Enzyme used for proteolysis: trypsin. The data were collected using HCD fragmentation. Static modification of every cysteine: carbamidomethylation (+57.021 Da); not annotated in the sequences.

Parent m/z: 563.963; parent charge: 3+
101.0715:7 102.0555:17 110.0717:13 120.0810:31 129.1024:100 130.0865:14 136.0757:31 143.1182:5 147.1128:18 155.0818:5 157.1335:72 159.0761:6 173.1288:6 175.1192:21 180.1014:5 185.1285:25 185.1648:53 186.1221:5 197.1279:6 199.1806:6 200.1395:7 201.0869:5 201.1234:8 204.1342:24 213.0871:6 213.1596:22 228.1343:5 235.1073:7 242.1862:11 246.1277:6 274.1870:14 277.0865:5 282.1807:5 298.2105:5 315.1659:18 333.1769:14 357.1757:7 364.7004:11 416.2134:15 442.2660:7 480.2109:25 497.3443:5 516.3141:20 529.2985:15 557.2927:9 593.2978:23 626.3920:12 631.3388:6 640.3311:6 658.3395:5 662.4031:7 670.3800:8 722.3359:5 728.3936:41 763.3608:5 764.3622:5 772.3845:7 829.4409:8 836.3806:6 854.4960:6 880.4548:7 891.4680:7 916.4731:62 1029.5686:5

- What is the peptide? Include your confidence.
  ALIKAELDNELM[Oxidation]EGK
How sure: 99%
Other contenders: none in contention

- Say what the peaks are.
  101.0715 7 none
102.0555 17 imm(E)
110.0717 13 none
120.0810 31 none
129.1024 100 y1-18
130.0865 14 y1-17
136.0757 31 none
143.1182 5 none
147.1128 18 y1
155.0818 5 none
157.1335 72 a2
159.0761 6 none
173.1288 6 none
175.1192 21 none
180.1014 5 none
185.1285 25 b2
185.1648 53 none
186.1221 5 y2-18
197.1279 6 none
199.1806 6 none
200.1395 7 none
201.0869 5 none
201.1234 8 none
204.1342 24 y2
213.0871 6 none
213.1596 22 none
228.1343 5 none
235.1073 7 none
242.1862 11 none
246.1277 6 none
274.1870 14 none
277.0865 5 none
282.1807 5 none
298.2105 5 b3
315.1659 18 y3-18
333.1769 14 y3
357.1757 7 internal NEL
364.7004 11 none
416.2134 15 y4-64
442.2660 7 internal IKAE
480.2109 25 y4
497.3443 5 b5
516.3141 20 none
529.2985 15 y5-64
557.2927 9 none
593.2978 23 y5
626.3920 12 b6
631.3388 6 none
640.3311 6 none
658.3395 5 y6-64
662.4031 7 none
670.3800 8 none
722.3359 5 y6
728.3936 41 none
763.3608 5 none
764.3622 5 none
772.3845 7 b14(2+)
829.4409 8 none
836.3806 6 y7
854.4960 6 b8
880.4548 7 none
891.4680 7 none
916.4731 62 none
1029.5686 5 none

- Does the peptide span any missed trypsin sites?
  n = 1; after K4.

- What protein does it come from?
  Serine/threonine-protein kinase PRP4 homolog (PRP4K, Q13523), residues 114 to 128.

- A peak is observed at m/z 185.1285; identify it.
  The peak at m/z 185.1285 comes from b2, that is, the first 2 residues (AL), charge 1+.

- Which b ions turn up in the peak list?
  b2, b3, b5, b6, b8 and b14.